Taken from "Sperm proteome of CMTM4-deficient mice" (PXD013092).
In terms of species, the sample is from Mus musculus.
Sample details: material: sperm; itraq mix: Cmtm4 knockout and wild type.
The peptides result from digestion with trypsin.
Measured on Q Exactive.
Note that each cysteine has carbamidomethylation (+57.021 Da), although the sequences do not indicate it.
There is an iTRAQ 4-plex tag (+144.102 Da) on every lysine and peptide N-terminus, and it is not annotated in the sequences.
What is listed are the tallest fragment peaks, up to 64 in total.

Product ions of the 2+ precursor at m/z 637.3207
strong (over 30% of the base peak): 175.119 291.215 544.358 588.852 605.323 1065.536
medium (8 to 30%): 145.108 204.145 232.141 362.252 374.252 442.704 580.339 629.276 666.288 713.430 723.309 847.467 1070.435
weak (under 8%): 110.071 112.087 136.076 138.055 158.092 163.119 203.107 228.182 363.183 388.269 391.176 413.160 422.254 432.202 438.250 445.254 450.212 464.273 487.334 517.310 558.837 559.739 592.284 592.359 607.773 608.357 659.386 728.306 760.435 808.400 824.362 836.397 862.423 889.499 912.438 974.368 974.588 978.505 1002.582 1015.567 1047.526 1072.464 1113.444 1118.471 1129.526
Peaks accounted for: 291.215 (y(1) +K), 438.250 (y(2) +M[Oxidation]), 608.357 (y(4) +GL), 232.141 (b(1) +S), 363.183 (b(2) +M), 450.212 (b(3) +S), 666.288 (b(5) +TD), 723.309 (b(6) +G), 836.397 (b(7) +L), 374.252 (y(2)-CH4SO), 487.334 (y(3)-CH4SO), 544.358 (y(4)-CH4SO), 659.386 (y(5)-CH4SO), 760.435 (y(6)-CH4SO), 847.467 (y(7)-CH4SO), 978.505 (y(8)-CH4SO), 432.202 (b(3)-H2O), 204.145 (a(1)), 808.400 (a(7)), 605.323 (p-CH4SO++), 145.108 (intact tag)
Best hit: SMSTDGLM[Oxidation]K
Posterior probability: 0.99
Other candidates: none close
Modified residues: oxidation on M8; Error: -2.3 ppm; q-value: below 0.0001; Protein: Citrate synthase, mitochondrial (Cs, Q9CZU6); Measured neutral mass: 1272.627 Da; Order taken from the database: T4-D5